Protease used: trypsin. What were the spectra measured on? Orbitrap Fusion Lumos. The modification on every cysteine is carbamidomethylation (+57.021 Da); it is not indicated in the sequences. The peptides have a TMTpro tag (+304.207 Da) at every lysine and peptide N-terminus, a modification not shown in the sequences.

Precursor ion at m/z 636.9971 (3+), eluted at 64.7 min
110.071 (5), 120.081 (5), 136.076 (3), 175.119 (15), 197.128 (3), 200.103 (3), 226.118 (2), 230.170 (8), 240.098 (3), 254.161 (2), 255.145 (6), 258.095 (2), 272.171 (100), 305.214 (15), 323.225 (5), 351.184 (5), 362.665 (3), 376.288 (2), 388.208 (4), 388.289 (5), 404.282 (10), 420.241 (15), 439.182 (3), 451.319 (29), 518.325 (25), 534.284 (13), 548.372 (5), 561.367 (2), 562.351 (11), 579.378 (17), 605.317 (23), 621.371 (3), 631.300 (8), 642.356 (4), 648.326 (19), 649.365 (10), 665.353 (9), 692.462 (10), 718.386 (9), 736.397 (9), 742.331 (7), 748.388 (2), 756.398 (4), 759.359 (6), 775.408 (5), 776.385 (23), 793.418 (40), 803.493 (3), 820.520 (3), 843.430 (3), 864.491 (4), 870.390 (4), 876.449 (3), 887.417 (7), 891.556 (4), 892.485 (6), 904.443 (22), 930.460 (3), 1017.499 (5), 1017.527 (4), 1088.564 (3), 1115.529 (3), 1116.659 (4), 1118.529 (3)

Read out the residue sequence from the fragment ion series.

Precursor neutral mass is 1907.969 Da (m/z 636.9971, charge state 3+).

y series, C-terminal residue first, counted from water plus a proton (19.018):
y1 175.119: +156.101 = R
y2 272.171: +97.052 = P
y? 642.356: +370.185 = residues not identified by this step
y? 756.398: +114.042 = N
y? 843.430: +87.032 = S
y? 930.460: +87.030 = S
y? 1017.499: +87.039 = S
From the last y ion to the whole peptide (MH+): 891.48 = residues not identified by this step

b series read N-terminus first; origin at a proton (1.007):
b1 404.282: +403.275 = V with the terminal +304.21
b2 518.325: +114.043 = N
b3 649.365: +131.040 = M
b4 736.397: +87.032 = S
b5 793.418: +57.021 = G
b6 892.485: +99.067 = V

Sequence with mass gaps: VNMSGVSSSN[370.185 Da]PR.

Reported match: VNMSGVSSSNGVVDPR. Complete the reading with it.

- GVVD: calculated 370.185, observed 370.185
Total: 1907.970 Da calculated, 1907.969 Da from the precursor.

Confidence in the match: secure
Peak assignments: y1 at 175.119 | y2-H2O at 254.161 | y2-NH3 at 255.145 | y2 at 272.171 | tag ion at 305.214 | a1 at 376.288 | b1 at 404.282 | b2 at 518.325 | a3 at 621.371 | y6 at 642.356 | b3 at 649.365 | b4-H2O at 718.386 | b4 at 736.397 | y7 at 756.398 | b5-H2O at 775.408 | b5-NH3 at 776.385 | b5 at 793.418 | y8 at 843.430 | a6 at 864.491 | b6 at 892.485 | y9 at 930.460 | y10 at 1017.499